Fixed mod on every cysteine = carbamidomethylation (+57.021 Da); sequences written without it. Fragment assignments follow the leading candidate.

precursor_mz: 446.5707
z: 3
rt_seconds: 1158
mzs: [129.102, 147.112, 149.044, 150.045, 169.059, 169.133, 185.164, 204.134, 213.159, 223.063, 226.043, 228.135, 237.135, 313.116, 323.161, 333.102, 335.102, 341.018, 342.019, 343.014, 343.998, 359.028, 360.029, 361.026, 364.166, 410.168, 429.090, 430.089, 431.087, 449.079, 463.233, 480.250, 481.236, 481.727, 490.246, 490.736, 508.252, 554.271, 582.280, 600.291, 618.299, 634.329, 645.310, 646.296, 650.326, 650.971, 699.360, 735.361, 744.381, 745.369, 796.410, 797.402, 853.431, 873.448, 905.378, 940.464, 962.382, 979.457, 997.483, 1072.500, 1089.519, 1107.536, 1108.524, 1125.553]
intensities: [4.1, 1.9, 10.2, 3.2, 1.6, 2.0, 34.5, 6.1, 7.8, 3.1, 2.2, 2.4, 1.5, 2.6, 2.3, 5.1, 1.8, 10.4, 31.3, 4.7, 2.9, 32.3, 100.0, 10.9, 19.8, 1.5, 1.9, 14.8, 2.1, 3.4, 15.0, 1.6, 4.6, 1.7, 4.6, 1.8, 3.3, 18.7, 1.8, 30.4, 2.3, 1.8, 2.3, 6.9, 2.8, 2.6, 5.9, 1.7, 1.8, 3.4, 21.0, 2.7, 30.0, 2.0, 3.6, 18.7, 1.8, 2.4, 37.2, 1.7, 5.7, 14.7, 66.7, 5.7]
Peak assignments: 129.102 y1-H2O+; 147.112 y1+; 185.164 a2+; 204.134 y2+; 213.159 b2+; 228.135 int(VQ); 237.135 int(VH); 364.166 y3+; 463.233 y4+; 490.246 y10-H2O++; 490.736 y10-NH3++; 554.271 y11-H2O++; 600.291 y5+; 699.360 y6+; 796.410 y7+; 853.431 y8+; 940.464 y9+; 997.483 y10+; 1107.536 y11-H2O+; 1108.524 y11-NH3+; 1125.553 y11+
Potential peptides:
* LVQGSGPVHVCGK, 99%
Modifications: only the fixed ones | Formula: C57H96N18O17S | Calculated monoisotopic mass: 1336.6922 Da | Precursor error: -1.4 ppm | Matched intensity: 53% | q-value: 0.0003 | Protein match: GEO09167p1 (Nph, Q9VAC4) | Residues: 100-112 | Precursor neutral mass: 1336.690 Da | Residues whose order the peaks leave open: L1-V2

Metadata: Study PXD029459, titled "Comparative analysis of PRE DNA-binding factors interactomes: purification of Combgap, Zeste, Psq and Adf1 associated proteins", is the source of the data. The biological source of the sample is Drosophila melanogaster. S2 nuclear extract immunoprecipitated with antibody-coupled protein A Sepharose, SDS elution, TCA precipitation, SDC reduction/alkylation, trypsin digestion, SDB-RPS StageTip cleanup; nanoLC C18 reverse phase, Orbitrap Fusion Lumos, DDA with HCD. Sample conditions: strain: S2 cells; material: nuclear extract; extract: immunoprecipitation eluate. The peptides come from proteins digested with trypsin. Source instrument: Orbitrap Fusion Lumos.